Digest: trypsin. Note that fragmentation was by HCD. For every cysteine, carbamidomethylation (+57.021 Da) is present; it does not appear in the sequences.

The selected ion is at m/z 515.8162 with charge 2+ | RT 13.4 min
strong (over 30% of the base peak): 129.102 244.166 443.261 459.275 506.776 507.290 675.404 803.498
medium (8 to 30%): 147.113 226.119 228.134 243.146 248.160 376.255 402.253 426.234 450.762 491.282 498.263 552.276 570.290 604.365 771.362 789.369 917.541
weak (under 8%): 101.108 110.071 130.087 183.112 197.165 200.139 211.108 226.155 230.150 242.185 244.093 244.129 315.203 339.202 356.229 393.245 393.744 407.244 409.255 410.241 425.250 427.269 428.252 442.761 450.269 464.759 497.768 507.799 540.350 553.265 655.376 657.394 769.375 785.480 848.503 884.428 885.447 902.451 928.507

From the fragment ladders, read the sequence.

With a charge of 2+, the precursor at m/z 515.8162 amounts to 1029.618 Da as a neutral molecule.

y ladder as read from the C-terminus, with water plus a proton (19.018) as the base:
y1 147.113: +128.095 = K
y2 248.160: +101.047 = T
y3 376.255: +128.095 = K
y4 491.282: +115.027 = D
y5 604.365: +113.083 = L/I
y6 675.404: +71.039 = A
y7 803.498: +128.094 = K
y8 917.541: +114.043 = N
End of the y ladder to MH+: 113.08 = L/I

b ions in order from the N-terminus, measured from a proton (1.007):
b2 228.134: +227.127 = a gap consistent with A + R, or L/I + N, or Q + V
b3 356.229: +128.095 = K
b4 427.269: +71.040 = A
b5 540.350: +113.081 = L/I
b6 655.376: +115.026 = D
Beyond the last b ion, up to the whole peptide (MH+, less water): 357.24 = a gap (residues unknown)

The match is INKALDKTK (calculated mass 1029.618 Da). Note that the steps do not separate L from I.

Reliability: 99%
Annotated peaks:
129.10 → y1-H2O
459.28 → y8^2+
675.40 → y6
803.50 → y7
228.13 → b2
402.25 → y7^2+
147.11 → y1
376.26 → y3
604.37 → y5
248.16 → y2
917.54 → y8
450.76 → y8-NH3^2+
243.15 → int. NK
491.28 → y4
211.11 → b2-NH3
427.27 → b4
657.39 → y6-H2O
200.14 → a2
356.23 → b3
655.38 → b6
130.09 → y1-NH3
339.20 → b3-NH3
101.11 → imm K
230.15 → y2-H2O
450.27 → y8-H2O^2+
428.25 → int. KALD
409.26 → b4-H2O
540.35 → b5
410.24 → b4-NH3
393.74 → y7-NH3^2+
244.13 → int. DK
393.25 → y7-H2O^2+
442.76 → b8^2+
785.48 → y7-H2O